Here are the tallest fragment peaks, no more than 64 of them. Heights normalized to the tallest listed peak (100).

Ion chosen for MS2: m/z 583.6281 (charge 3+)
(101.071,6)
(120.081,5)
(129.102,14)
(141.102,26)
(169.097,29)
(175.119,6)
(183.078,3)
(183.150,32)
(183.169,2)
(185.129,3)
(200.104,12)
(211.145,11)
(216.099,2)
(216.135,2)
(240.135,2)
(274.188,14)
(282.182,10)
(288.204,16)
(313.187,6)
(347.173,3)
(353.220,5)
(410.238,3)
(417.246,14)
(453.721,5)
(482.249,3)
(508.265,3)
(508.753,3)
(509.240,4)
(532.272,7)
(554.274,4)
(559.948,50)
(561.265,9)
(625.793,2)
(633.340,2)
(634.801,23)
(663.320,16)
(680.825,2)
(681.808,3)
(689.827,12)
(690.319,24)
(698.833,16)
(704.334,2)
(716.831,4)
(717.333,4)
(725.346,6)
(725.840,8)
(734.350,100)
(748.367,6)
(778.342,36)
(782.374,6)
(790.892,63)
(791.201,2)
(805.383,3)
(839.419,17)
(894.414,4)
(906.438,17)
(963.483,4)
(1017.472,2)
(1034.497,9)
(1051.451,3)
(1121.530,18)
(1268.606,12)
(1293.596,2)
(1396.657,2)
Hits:
* APIAQFSQKDMDELR - 0.50
* APIAQFSQKDMDEIR - 0.50
Observed mass: 1747.862 Da
Peak annotations for the leading candidate: imm(Q) (101.071); imm(F) (120.081); a2 (141.102); b2 (169.097); y1 (175.119); int(PI-CO) (183.150); int(IA) (185.129); int(AQ) (200.104); int(PI) (211.145); int(SQ) (216.099); b3 (282.182); y2 (288.204); int(IAQ) (313.187); int(AQF) (347.173); b4 (353.220); int(PIAQ) (410.238); y3 (417.246); y7++ (453.721); y8-NH3++ (509.240); y4 (532.272); y14+++ (559.948); y9++ (561.265); y10-H2O++ (625.793); y10++ (634.801); y5 (663.320); y11-H2O++ (689.827); y11-NH3++ (690.319); y11++ (698.833); y12-H2O++ (725.346); y12-NH3++ (725.840); y12++ (734.350); y6 (778.342); y13-NH3++ (782.374); y13++ (790.892); y14++ (839.419); y7 (906.438); y8-NH3 (1017.472); y8 (1034.497); y9 (1121.530); y10 (1268.606); y11 (1396.657)

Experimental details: Species listed for the study: Nitratidesulfovibrio vulgaris str. Hildenborough and Methanococcus maripaludis S2. Conditions of this sample: treatment: monoculture; material: whole cells; medium: CCMA medium, anaerobic, 37 °C; time: stationary phase. The protease used was trypsin. Instrument: Orbitrap Exploris 480, HCD.